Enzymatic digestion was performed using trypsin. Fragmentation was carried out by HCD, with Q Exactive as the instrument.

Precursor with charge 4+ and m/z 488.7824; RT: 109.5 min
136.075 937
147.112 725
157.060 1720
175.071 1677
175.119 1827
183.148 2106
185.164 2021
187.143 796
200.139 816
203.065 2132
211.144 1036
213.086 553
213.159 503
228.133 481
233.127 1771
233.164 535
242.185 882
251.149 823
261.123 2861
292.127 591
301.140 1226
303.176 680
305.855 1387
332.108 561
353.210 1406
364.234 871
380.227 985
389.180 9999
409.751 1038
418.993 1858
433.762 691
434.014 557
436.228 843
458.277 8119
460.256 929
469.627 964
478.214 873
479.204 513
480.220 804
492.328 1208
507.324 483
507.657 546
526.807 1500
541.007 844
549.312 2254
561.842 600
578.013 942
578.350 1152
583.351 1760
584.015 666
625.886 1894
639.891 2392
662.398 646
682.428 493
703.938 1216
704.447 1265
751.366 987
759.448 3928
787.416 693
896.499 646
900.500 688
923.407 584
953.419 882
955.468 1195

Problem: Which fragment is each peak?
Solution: 175.119 = y1 +R | 353.210 = y6++ | 409.751 = y7++ +I | 458.277 = y8++ +P | 305.855 = y8+++ | 526.807 = y9++ +H | 583.351 = y10++ +L | 639.891 = y11++ +L | 703.938 = y12++ +K | 469.627 = y12+++ | 507.324 = y13+++ +L | 541.007 = y14+++ +T | 584.015 = y15+++ +E | 203.065 = b2 +SD | 332.108 = b3 +E | 787.416 = b7 | 900.500 = b8 +L | 175.071 = a2 | 364.234 = int(LLH) | 492.328 = int(KLLH) | 507.657 = y13+++ isotope

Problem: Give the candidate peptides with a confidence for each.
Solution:
1. SDETLKLLHPILFGGRR [99%]

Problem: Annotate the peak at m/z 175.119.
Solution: For m/z 175.119, the assignment is y1: the last residue (R), charge 1+.

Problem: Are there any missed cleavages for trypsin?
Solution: Cleavage was missed after K6 and R16, for a total of 2.

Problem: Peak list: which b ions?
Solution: b2, b3, b7 and b8.